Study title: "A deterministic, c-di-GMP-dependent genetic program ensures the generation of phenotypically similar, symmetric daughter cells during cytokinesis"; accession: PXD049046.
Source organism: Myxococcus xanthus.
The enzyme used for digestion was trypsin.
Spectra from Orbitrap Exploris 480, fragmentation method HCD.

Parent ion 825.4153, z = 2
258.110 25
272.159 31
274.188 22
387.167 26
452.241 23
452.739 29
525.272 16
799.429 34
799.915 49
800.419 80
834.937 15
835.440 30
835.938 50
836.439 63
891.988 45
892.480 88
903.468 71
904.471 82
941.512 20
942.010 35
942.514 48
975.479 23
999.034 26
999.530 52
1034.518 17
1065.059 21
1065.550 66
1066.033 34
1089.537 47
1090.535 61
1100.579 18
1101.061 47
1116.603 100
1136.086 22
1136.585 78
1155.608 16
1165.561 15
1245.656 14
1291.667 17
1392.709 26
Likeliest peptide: EQFEPEQFLLDVR
P(correct): 90%
Other candidates: none
Modifications: none
Formula: C75H112N18O24
Error: +3.9 ppm
Intensity explained: 13%
Backbone bonds with an ion: 4 of 12
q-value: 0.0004
Protein: RNA methyltransferase (BHS09_07270, A0A4Y6AD60)
Protein's organism: Myxococcus xanthus
Order not fixed by the main ion series: E1-Q2, P5-D11, V12-R13
Assigned peaks: y2+ at 274.188 | y9+ at 1116.603 | y10+ at 1245.656 | y11+ at 1392.709 | b2+ at 258.110 | b3-H2O+ at 387.167